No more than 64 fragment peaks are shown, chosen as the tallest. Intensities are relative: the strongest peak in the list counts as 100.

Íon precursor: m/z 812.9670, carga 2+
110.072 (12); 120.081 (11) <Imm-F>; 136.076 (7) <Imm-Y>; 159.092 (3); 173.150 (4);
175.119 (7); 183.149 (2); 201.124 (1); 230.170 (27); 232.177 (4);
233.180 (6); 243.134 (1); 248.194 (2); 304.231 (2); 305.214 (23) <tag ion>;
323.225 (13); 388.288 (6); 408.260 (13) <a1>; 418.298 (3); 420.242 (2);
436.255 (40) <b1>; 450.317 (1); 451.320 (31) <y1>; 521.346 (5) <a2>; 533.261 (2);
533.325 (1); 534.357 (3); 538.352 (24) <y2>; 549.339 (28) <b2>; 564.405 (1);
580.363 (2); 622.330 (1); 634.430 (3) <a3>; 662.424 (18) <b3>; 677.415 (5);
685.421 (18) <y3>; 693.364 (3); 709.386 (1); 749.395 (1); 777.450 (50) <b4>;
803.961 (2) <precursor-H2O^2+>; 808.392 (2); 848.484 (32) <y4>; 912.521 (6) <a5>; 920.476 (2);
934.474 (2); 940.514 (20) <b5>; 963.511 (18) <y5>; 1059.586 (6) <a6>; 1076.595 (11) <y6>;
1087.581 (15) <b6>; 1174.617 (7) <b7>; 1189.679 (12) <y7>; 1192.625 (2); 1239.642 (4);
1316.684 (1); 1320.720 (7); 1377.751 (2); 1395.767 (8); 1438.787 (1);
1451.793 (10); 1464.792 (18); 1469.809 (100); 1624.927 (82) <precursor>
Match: [+304.2071]-MLLDYFSK[+304.2071] 0.99
PTMs: a TMTpro tag on the N-terminus and a TMTpro tag on K8
Chemical formula: C64[13C]14H123N11[15N]4O19S
Protein match: Glutathione S-transferase omega (GSTO1, A0A9F2WIB7)
Species: Python bivittatus
Precursor neutral mass: 1623.919 Da

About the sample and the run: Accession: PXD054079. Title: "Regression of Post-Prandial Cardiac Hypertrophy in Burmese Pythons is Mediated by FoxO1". This one is from Python bivittatus. Cleavage enzyme: trypsin. Acquired on Q Exactive HF-X. Fragment m/z values are singly charged equivalents where a charge could be assigned, and as recorded otherwise.